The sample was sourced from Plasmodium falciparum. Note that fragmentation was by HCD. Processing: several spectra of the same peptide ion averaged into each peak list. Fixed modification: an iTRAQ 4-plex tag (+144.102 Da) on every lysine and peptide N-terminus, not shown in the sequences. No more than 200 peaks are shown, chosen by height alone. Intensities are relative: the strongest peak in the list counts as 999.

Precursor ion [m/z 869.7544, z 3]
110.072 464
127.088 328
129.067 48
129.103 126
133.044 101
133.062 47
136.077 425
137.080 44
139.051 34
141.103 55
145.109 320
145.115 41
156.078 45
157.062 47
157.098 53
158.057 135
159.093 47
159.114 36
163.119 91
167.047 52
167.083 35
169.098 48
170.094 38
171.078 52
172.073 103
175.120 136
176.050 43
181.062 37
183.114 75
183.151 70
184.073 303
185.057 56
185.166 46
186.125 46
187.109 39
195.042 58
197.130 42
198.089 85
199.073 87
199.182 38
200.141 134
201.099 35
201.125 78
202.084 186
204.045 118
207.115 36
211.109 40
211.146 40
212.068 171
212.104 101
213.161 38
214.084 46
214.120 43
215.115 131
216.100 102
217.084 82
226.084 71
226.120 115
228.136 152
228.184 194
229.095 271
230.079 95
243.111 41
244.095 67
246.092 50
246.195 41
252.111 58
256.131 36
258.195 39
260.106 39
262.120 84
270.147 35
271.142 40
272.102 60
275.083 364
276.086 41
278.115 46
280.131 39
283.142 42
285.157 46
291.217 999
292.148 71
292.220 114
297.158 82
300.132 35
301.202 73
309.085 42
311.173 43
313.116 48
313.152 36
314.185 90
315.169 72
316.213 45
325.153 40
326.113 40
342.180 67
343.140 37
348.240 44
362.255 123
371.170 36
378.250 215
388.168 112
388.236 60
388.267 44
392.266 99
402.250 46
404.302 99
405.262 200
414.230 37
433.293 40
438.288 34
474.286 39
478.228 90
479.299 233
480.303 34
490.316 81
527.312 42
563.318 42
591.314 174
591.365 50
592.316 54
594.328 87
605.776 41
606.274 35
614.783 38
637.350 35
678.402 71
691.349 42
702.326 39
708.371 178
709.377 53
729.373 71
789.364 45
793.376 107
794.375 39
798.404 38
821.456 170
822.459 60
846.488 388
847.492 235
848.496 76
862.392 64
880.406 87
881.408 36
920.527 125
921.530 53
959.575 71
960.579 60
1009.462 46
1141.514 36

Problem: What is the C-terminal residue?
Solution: That is lysine (K).

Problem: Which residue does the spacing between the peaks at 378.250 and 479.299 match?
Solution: The gap equals 101.049 and corresponds to threonine (T), which has a residue mass of 101.048.

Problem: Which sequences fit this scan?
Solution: M[Oxidation]WISDSFNSESGSVVLNDTSK - 90% / MW[Oxidation]ISDSFNSESGSVVLNDTSK - 5%
The fragments leave the site open.

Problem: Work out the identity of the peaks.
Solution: 291.217 [y1] | 145.109 [intact tag] | 479.299 [y3] | 378.250 [y2] | 708.371 [y5] | 591.314 [b3] | 821.456 [y6] | 920.527 [y7] | 292.220 [y1+i] | 793.376 [b5] | 478.228 [b2] | 880.406 [b6] | 594.328 [y4] | 292.148 [b1] | 729.373 [b5-CH4SO] | 862.392 [b6-H2O] | 822.459 [y6+i] | 592.316 [b3+i] | 709.377 [y5+i] | 921.530 [y7+i] | 159.093 [Imm-W] | 1009.462 [b7-H2O] | 527.312 [b3-CH4SO] | 691.349 [y5-NH3] | 563.318 [a3] | 794.375 [b5+i] | 414.230 [b2-CH4SO] | 1141.514 [b8] | 881.408 [b6+i] | 480.303 [y3+i]

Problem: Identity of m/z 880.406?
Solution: m/z 880.406 is due to b6, that is, the first 6 residues (MWISDS), charge 1+.

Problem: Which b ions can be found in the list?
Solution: b1, b2, b3, b5, b6 and b8.

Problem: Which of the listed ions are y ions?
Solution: y1, y2, y3, y4, y5, y6 and y7.